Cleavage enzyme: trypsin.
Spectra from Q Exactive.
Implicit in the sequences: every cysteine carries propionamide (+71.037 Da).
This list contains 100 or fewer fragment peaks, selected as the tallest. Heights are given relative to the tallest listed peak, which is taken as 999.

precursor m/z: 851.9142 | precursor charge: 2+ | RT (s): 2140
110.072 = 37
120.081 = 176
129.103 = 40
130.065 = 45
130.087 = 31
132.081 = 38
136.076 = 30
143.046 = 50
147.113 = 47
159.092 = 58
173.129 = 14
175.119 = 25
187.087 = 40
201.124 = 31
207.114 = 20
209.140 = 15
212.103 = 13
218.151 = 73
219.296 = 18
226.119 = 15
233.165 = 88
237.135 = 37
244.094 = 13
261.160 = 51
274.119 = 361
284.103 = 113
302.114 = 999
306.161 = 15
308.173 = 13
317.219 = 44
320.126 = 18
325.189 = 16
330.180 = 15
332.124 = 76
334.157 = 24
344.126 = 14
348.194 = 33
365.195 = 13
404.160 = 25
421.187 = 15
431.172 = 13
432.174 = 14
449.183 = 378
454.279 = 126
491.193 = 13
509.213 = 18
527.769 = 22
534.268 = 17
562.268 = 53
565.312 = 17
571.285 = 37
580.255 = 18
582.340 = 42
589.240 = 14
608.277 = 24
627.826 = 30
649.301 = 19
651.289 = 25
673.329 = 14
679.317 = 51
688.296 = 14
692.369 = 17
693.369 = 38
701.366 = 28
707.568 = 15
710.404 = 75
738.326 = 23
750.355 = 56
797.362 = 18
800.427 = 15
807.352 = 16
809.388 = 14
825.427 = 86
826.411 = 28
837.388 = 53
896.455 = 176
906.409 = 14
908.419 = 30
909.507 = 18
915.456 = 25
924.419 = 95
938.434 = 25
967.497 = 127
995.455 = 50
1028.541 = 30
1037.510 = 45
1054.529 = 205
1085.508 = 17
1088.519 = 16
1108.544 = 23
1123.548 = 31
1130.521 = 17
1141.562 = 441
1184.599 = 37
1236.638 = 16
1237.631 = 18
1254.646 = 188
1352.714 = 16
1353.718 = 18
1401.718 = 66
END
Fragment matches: 110.07 (immonium H), 120.08 (immonium F), 129.10 (y1-H2O), 130.09 (y1-NH3), 147.11 (y1), 159.09 (immonium W), 201.12 (y2-NH3), 209.14 (internal HV-CO), 218.15 (y2), 233.17 (internal FL-CO), 237.14 (internal HV), 244.09 (internal DQ), 261.16 (internal FL), 274.12 (a2), 284.10 (b2-H2O), 302.11 (b2), 306.16 (internal WF-CO), 308.17 (internal HVA), 317.22 (y3), 330.18 (internal FLS-H2O), 334.16 (internal WF), 348.19 (internal FLS), 365.20 (internal QHV), 421.19 (a3), 431.17 (b3-H2O), 449.18 (b3), 454.28 (y4), 509.21 (internal DQQH), 527.77 (y10(2+)), 534.27 (a4), 562.27 (b4), 565.31 (y5-NH3), 571.29 (y11(2+)), 582.34 (y5), 627.83 (y12(2+)), 649.30 (b5), 693.37 (y6-NH3), 701.37 (y13(2+)), 825.43 (y7), 896.46 (y8), 967.50 (y9), 1037.51 (y10-NH3), 1054.53 (y10), 1123.55 (y11-H2O), 1141.56 (y11), 1236.64 (y12-H2O), 1237.63 (y12-NH3), 1254.65 (y12), 1401.72 (y13)
Peptide call: DWFLSSAADQQHVAK (99%)
Modified residues: none | Elemental formula: C76H111N21O24 | Precursor error: +1.6 ppm | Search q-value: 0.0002 | Measured neutral mass: 1701.814 Da | Order taken from the database: D1-W2, D9-Q10